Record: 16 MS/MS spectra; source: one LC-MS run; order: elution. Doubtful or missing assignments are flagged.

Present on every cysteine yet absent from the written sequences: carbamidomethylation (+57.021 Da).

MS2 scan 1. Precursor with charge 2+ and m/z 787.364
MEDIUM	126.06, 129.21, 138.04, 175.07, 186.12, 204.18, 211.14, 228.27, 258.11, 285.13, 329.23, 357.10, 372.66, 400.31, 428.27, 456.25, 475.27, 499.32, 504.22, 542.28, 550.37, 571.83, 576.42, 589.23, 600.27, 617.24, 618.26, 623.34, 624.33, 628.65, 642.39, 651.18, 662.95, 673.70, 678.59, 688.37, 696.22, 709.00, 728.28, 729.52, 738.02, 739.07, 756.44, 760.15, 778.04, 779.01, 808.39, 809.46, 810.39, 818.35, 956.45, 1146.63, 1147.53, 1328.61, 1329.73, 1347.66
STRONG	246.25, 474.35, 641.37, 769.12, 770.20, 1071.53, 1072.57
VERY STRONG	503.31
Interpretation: ARAEAQEAEDQQ[Deamidated]AR [60%]; else ARAEAQEAEDQ[Deamidated]QAR [40%]
The site of the modification is ambiguous.
Protein: ProSAAS (PCSK1N, Q9UHG2) | Residues: 91-104
Peak labels (top candidate): 175.07 -> y1, 246.25 -> y2, 503.31 -> y4, 818.35 -> y7, 474.35 -> y8++, 1146.63 -> y10, 428.27 -> b4, 499.32 -> b5, 756.44 -> b7, 956.45 -> b9, 1071.53 -> b10, 1328.61 -> b12, 357.10 -> y3-H2O, 211.14 -> b2-NH3, 809.46 -> b8-H2O, 400.31 -> a4, 600.27 -> y5-H2O or b11++, 504.22 -> y4 isotope, 1072.57 -> b10 isotope

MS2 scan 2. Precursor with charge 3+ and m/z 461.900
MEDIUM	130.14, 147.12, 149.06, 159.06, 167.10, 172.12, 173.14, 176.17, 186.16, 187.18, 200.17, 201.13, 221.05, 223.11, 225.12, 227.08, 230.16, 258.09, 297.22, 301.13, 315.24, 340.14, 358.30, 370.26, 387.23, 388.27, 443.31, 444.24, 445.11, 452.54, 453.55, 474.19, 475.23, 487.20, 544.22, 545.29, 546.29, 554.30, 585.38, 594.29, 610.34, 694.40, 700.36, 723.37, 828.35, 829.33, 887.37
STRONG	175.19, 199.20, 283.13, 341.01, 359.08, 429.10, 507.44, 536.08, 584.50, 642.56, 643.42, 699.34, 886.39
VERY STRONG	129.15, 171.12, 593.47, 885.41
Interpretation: VVN[Deamidated]GKGEGPASPDR [90%]
Protein: Neuronal cell adhesion molecule (NRCAM, Q92823) | Residues: 930-943
Peak labels: 175.19 -> y1, 387.23 -> y3, 474.19 -> y4, 545.29 -> y5, 699.34 -> y7, 828.35 -> y8, 885.41 -> y9, 443.31 -> y9++, 507.44 -> y10++, 536.08 -> y11++, 593.47 -> y12++, 199.20 -> b2, 171.12 -> a2, 642.56 -> y13++ or y6, 388.27 -> y3 isotope, 700.36 -> y7 isotope, 829.33 -> y8 isotope, 886.39 -> y9 isotope

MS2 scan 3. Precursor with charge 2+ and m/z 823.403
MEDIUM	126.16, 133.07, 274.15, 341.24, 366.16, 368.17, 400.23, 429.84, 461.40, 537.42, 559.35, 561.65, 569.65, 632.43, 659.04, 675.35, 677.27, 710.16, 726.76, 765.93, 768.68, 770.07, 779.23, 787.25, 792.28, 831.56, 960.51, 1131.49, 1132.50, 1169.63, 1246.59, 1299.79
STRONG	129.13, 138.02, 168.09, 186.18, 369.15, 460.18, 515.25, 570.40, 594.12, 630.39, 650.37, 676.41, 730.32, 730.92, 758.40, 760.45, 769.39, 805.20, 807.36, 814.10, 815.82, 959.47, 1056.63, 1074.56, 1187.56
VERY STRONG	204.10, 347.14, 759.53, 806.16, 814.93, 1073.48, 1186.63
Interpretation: GQ[Deamidated]CIINSNKDDRPK [98%]
Protein: Afamin (AFM, P43652) | Residues: 311-324
Peak labels: 400.23 -> y3, 515.25 -> y4, 630.39 -> y5, 758.40 -> y6, 959.47 -> y8, 1073.48 -> y9, 537.42 -> y9++, 1186.63 -> y10, 1299.79 -> y11, 650.37 -> y11++, 730.32 -> y12++, 347.14 -> b3, 460.18 -> b4, 1131.49 -> b10, 1246.59 -> b11, 129.13 -> y1-H2O, 1169.63 -> y10-NH3, 814.10 -> precursor-H2O++, 960.51 -> y8 isotope, 1074.56 -> y9 isotope, 1187.56 -> y10 isotope

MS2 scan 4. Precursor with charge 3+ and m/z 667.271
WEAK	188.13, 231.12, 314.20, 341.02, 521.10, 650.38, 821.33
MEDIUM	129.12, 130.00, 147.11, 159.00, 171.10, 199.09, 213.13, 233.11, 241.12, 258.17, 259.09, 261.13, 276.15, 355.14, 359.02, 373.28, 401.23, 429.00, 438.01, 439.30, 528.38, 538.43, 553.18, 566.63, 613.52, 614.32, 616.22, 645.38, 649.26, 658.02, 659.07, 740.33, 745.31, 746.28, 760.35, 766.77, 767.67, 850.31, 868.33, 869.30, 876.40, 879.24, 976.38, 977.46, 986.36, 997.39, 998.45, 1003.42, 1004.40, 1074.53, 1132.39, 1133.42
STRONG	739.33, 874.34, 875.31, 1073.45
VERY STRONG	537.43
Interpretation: SQREDEEEEEGENYQ[Deamidated]K [98%]
Protein: Secretogranin-1 (CHGB, P05060) | Residues: 160-175
Peak labels: 147.11 -> y1, 276.15 -> y2, 439.30 -> y3, 553.18 -> y4, 739.33 -> y6, 868.33 -> y7, 997.39 -> y8, 616.22 -> b5, 745.31 -> b6, 373.28 -> b6++, 874.34 -> b7, 1003.42 -> b8, 1132.39 -> b9, 566.63 -> b9++, 129.12 -> y1-H2O, 258.17 -> y2-H2O, 259.09 -> y2-NH3, 850.31 -> y7-H2O, 199.09 -> b2-NH3, 355.14 -> b3-NH3, 986.36 -> b8-NH3, 188.13 -> a2, 740.33 -> y6 isotope, 746.28 -> b6 isotope, 869.30 -> y7 isotope, 998.45 -> y8 isotope, 1004.40 -> b8 isotope, 1133.42 -> b9 isotope

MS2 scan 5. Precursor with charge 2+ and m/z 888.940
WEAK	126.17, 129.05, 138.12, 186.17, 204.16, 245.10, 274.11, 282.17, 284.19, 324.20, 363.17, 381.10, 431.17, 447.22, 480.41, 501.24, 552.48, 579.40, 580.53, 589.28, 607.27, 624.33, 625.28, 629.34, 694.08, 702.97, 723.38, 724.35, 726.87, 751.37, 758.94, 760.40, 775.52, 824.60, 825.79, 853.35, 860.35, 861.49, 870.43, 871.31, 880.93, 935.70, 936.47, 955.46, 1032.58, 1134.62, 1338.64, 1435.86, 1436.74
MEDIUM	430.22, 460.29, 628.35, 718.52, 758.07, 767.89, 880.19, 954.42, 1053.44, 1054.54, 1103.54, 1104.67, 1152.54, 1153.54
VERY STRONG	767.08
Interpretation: Q[Deamidated]DPPSVVVTSHQAPGEK [99%]
Protein: Zinc-alpha-2-glycoprotein (AZGP1, P25311) | Residues: 204-220
Peak labels: 430.22 -> y4, 501.24 -> y5, 629.34 -> y6, 853.35 -> y8, 954.42 -> y9, 1053.44 -> y10, 1152.54 -> y11, 1338.64 -> y13, 1435.86 -> y14, 718.52 -> y14++, 767.08 -> y15++, 824.60 -> y16++, 245.10 -> b2, 625.28 -> b6, 724.35 -> b7, 129.05 -> y1-H2O, 1134.62 -> y11-H2O, 758.07 -> y15-H2O++, 324.20 -> b3-H2O, 607.27 -> b6-H2O, 431.17 -> y4 isotope, 955.46 -> y9 isotope, 1054.54 -> y10 isotope, 1153.54 -> y11 isotope, 1436.74 -> y14 isotope

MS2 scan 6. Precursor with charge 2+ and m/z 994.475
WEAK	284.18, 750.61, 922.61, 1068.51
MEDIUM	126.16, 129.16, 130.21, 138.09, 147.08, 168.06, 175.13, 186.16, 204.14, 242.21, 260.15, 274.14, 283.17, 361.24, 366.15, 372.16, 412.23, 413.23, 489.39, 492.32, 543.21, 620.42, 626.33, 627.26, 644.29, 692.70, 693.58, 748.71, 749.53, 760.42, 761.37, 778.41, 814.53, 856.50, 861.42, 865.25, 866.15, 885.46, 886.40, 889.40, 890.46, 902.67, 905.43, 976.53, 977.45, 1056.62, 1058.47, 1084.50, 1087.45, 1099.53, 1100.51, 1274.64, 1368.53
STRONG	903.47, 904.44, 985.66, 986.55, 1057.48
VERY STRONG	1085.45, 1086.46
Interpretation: SGQ[Deamidated]SEDRQPVPGQ[Deamidated]QMTLK [75%]; else SGQSEDRQ[Deamidated]PVPGQ[Deamidated]QMTLK [10%]; else SGQ[Deamidated]SEDRQPVPGQQ[Deamidated]MTLK [10%]
The site of the modification is ambiguous.
Protein: Complement C3 (C3, P01024) | Residues: 567-584
Peak labels (top candidate): 147.08 -> y1, 260.15 -> y2, 361.24 -> y3, 492.32 -> y4, 620.42 -> y5, 749.53 -> y6, 903.47 -> y8, 1099.53 -> y10, 692.70 -> y12++, 922.61 -> y16++, 274.14 -> b3, 889.40 -> b8, 1085.45 -> b10, 543.21 -> b10++, 1368.53 -> b13, 129.16 -> y1-H2O, 242.21 -> y2-H2O, 885.46 -> y8-H2O, 1068.51 -> b10-NH3, 861.42 -> a8, 1057.48 -> a10, 985.66 -> precursor-H2O++, 890.46 -> b8 isotope, 904.44 -> y8 isotope, 1086.46 -> b10 isotope, 1100.51 -> y10 isotope

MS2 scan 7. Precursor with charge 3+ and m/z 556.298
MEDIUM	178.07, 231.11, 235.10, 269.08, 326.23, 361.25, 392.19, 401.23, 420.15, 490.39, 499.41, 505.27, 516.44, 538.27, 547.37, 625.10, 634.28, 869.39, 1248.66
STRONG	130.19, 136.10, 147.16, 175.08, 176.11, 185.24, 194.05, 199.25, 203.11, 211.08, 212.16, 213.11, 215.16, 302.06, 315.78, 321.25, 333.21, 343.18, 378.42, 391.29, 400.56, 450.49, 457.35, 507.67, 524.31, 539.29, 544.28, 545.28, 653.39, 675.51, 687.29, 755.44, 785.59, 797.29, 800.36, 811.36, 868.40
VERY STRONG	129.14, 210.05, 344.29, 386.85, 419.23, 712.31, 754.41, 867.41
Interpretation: PPSHPNGILTEYTLK [99%]
Protein: Neuronal cell adhesion molecule (NRCAM, Q92823) | Residues: 974-988
Peak labels: 147.16 -> y1, 361.25 -> y3, 524.31 -> y4, 653.39 -> y5, 754.41 -> y6, 867.41 -> y7, 1248.66 -> y11, 625.10 -> y11++, 785.59 -> y14++, 419.23 -> b4, 210.05 -> b4++, 315.78 -> b6++, 687.29 -> b7, 344.29 -> b7++, 800.36 -> b8, 457.35 -> b9++, 507.67 -> b10++, 129.14 -> y1-H2O, 343.18 -> y3-H2O, 136.10 -> imm Y, 420.15 -> b4 isotope, 755.44 -> y6 isotope, 868.40 -> y7 isotope

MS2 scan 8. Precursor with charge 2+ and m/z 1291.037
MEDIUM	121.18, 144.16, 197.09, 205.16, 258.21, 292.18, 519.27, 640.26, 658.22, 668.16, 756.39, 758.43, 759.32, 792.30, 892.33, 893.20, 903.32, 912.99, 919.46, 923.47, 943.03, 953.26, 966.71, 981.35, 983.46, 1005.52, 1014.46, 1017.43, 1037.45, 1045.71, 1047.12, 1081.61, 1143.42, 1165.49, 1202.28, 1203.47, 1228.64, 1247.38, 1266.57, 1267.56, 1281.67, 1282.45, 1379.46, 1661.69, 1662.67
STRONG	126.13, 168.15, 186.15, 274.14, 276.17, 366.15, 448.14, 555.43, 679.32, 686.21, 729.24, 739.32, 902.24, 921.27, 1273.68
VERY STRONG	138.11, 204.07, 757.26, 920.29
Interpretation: unassigned

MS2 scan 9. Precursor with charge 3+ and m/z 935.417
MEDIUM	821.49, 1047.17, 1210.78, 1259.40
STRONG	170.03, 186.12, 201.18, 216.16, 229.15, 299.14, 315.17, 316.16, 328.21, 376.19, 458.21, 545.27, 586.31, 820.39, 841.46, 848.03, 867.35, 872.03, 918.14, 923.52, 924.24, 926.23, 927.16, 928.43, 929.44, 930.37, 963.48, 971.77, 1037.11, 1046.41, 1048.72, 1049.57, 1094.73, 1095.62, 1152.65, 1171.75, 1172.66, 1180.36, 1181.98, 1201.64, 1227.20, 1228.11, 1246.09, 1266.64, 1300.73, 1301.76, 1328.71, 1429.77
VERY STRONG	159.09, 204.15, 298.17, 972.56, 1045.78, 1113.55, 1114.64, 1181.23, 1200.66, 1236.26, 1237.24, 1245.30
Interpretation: WQEGNVFSCSVMHEALHN[Deamidated]HYTQK as its M+1 isotope [40%]; else WQEGNVFSCSVMHEALHN[Deamidated]HYTQ[Deamidated]K [15%]; else WQEGN[Deamidated]VFSCSVMHEALHNHYTQK as its M+1 isotope [5%]
Peak labels (top candidate): 376.19 -> y3, 971.77 -> y16++, 1045.78 -> y17++, 1180.36 -> y20++, 1245.30 -> y21++, 315.17 -> b2, 1171.75 -> y20-H2O++, 928.43 -> y7 or y15++, 159.09 -> imm W

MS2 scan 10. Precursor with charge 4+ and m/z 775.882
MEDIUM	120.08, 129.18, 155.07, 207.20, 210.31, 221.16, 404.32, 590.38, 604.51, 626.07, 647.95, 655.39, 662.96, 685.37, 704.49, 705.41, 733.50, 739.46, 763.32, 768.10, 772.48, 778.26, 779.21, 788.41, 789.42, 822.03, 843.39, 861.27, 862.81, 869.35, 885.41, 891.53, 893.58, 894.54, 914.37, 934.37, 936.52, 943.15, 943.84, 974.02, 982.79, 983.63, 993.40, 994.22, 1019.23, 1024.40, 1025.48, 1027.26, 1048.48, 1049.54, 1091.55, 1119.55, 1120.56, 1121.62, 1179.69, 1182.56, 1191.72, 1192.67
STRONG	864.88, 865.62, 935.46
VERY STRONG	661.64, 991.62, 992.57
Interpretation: KLSENTDFLAPGVSSFTDSNQ[Deamidated]QESITKR [60%]; else KLSENTDFLAPGVSSFTDSN[Deamidated]QQESITKR [25%]; else KLSENTDFLAPGVSSFTDSNQQ[Deamidated]ESITKR [15%]
The site of the modification is ambiguous.
Protein: SPARC-like protein 1 (SPARCL1, Q14515) | Residues: 133-160
Peak labels (top candidate): 404.32 -> y3, 604.51 -> y5, 733.50 -> y6, 1191.72 -> y10, 704.49 -> y12++, 778.26 -> y13++, 864.88 -> y15++, 914.37 -> y16++, 943.15 -> y17++, 991.62 -> y18++, 661.64 -> y18+++, 1027.26 -> y19++, 788.41 -> b7, 935.46 -> b8, 1048.48 -> b9, 1119.55 -> b10, 843.39 -> y7-H2O, 655.39 -> b6-H2O, 1091.55 -> a10, 120.08 -> imm F, 936.52 -> b8 isotope

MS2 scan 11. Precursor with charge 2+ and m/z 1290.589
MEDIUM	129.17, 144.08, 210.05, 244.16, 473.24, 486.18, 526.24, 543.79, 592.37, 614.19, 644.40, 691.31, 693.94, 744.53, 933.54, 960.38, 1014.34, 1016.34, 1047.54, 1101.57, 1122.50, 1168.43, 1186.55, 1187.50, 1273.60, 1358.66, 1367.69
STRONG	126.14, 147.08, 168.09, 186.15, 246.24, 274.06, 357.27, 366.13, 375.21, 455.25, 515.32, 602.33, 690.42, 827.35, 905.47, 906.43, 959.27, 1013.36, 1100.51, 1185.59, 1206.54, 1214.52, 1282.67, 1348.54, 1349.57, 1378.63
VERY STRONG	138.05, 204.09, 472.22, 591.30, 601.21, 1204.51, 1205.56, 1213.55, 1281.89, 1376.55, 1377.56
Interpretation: ERADEPQ[Deamidated]WSLYPSDSQVSEEVK [95%]
Protein: Secretogranin-1 (CHGB, P05060) | Residues: 132-153
Peak labels: 147.08 -> y1, 246.24 -> y2, 375.21 -> y3, 591.30 -> y5, 690.42 -> y6, 905.47 -> y8, 1204.51 -> y11, 1367.69 -> y12, 357.27 -> b3, 472.22 -> b4, 601.21 -> b5, 827.35 -> b7, 1013.36 -> b8, 1100.51 -> b9, 1213.55 -> b10, 1376.55 -> b11, 129.17 -> y1-H2O, 486.18 -> y4-H2O, 455.25 -> b4-NH3, 1358.66 -> b11-H2O, 1185.59 -> a10, 1281.89 -> precursor-H2O++, 473.24 -> b4 isotope, 592.37 -> y5 isotope, 602.33 -> b5 isotope, 691.31 -> y6 isotope, 906.43 -> y8 isotope, 1014.34 -> b8 isotope, 1101.57 -> b9 isotope, 1205.56 -> y11 isotope, 1214.52 -> b10 isotope, 1377.56 -> b11 isotope

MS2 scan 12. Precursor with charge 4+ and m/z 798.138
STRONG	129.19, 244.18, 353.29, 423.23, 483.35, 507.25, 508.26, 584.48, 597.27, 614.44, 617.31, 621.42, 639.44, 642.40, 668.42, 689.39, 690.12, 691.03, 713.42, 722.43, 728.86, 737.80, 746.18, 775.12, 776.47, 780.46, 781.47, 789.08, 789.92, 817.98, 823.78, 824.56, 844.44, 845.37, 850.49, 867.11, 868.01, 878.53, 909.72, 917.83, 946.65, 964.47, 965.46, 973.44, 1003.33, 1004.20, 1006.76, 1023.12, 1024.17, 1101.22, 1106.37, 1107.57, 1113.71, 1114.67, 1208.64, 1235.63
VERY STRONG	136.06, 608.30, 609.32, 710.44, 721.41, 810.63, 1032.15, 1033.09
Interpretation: no peptide assigned

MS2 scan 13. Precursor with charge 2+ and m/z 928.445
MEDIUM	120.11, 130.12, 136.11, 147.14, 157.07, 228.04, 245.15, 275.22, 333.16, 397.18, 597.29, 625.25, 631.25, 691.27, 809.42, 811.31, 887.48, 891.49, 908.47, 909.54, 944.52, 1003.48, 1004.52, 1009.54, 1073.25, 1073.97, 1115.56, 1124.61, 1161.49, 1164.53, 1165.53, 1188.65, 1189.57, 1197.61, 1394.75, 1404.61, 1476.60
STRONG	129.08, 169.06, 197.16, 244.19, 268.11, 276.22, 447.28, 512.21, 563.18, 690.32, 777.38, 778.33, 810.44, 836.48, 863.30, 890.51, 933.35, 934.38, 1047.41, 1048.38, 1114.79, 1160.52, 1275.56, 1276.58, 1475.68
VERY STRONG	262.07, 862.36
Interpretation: AIPVAQ[Deamidated]DLNAPSDWDSR [90%]; else AIPVAQDLN[Deamidated]APSDWDSR [5%]
The site of the modification is ambiguous.
Protein: Osteopontin (SPP1, P10451) | Residues: 204-220
Peak labels (top candidate): 262.07 -> y2, 563.18 -> y4, 862.36 -> y7, 933.35 -> y8, 1047.41 -> y9, 1160.52 -> y10, 1275.56 -> y11, 1404.61 -> y12, 1475.68 -> y13, 836.48 -> y15++, 809.42 -> b8, 157.07 -> a2 or y1-H2O, 863.30 -> y7 isotope, 934.38 -> y8 isotope, 1048.38 -> y9 isotope, 1161.49 -> y10 isotope, 1476.60 -> y13 isotope

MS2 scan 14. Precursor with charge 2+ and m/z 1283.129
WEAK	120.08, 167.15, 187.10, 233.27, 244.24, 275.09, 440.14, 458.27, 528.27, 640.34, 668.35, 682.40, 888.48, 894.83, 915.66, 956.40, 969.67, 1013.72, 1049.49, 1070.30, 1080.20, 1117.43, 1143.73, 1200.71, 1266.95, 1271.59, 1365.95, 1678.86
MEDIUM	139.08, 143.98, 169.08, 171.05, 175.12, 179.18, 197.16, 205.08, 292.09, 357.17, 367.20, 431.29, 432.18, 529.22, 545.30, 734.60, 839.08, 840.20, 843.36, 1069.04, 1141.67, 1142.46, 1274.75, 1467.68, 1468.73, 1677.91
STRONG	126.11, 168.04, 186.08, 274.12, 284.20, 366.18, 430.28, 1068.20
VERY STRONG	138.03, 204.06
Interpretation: no reliable match

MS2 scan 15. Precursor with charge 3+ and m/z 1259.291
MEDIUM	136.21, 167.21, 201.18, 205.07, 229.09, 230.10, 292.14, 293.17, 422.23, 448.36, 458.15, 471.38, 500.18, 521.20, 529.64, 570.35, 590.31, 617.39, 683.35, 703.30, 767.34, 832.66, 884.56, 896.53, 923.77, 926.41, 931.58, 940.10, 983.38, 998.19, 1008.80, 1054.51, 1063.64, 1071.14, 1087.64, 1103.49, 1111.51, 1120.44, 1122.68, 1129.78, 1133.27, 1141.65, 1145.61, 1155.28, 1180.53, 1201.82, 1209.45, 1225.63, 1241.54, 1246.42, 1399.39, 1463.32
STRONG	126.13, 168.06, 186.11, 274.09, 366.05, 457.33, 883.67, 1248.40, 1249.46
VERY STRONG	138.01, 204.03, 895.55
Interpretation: VEYELSEEGDEPQYLDLPSTATSVNIPDLLPGRK as its M+1 isotope [85%]
Protein: Fibronectin (FN1, P02751) | Residues: 752-785
Peak labels: 457.33 -> y4, 570.35 -> y5, 683.35 -> y6, 895.55 -> y8, 448.36 -> y8++, 1008.80 -> y9, 1122.68 -> y10, 883.67 -> y17++, 940.10 -> y18++, 1248.40 -> y23++, 832.66 -> y23+++, 1463.32 -> y27++, 229.09 -> b2, 521.20 -> b4, 201.18 -> a2, 703.30 -> b6-H2O or y20+++, 136.21 -> imm Y, 458.15 -> y4 isotope, 896.53 -> y8 isotope

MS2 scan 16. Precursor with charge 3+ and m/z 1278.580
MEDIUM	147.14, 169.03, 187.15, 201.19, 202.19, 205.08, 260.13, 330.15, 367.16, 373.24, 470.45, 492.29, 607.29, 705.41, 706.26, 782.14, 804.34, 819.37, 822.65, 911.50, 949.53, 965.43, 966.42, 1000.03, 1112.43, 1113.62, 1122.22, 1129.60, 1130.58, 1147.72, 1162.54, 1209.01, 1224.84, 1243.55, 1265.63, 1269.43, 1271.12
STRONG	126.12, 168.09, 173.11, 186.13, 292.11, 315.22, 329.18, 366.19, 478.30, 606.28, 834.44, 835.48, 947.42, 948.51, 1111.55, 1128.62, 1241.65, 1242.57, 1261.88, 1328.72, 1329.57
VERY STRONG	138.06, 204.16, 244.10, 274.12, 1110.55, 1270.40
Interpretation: SIQYTDAGEYICTASN[Deamidated]TIGQDSQSMYLEVQYAPK as its M+1 isotope [55%]; else SIQYTDAGEYICTASNTIGQ[Deamidated]DSQSMYLEVQYAPK as its M+1 isotope [15%]
Peak labels (top candidate): 147.14 -> y1, 244.10 -> y2, 315.22 -> y3, 478.30 -> y4, 606.28 -> y5, 705.41 -> y6, 834.44 -> y7, 1110.55 -> y9, 1241.65 -> y10, 1328.72 -> y11, 1130.58 -> y20++, 201.19 -> b2, 329.18 -> b3, 492.29 -> b4, 965.43 -> b9, 1128.62 -> b10, 819.37 -> b8-NH3, 173.11 -> a2, 947.42 -> y8 or b9-H2O, 607.29 -> y5 isotope, 1111.55 -> y9 isotope, 1129.60 -> b10 isotope, 1242.57 -> y10 isotope, 1329.57 -> y11 isotope

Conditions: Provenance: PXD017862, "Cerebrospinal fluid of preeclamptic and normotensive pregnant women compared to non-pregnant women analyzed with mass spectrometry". Sample source (organism): Homo sapiens. Recorded for this sample: material: cerebrospinal fluid; clinical group: non-pregnant. The proteins had been digested by trypsin. Peptides were fragmented with HCD and the spectra were recorded on Orbitrap Fusion Lumos. Fragment m/z values are accurate only to about 0.5.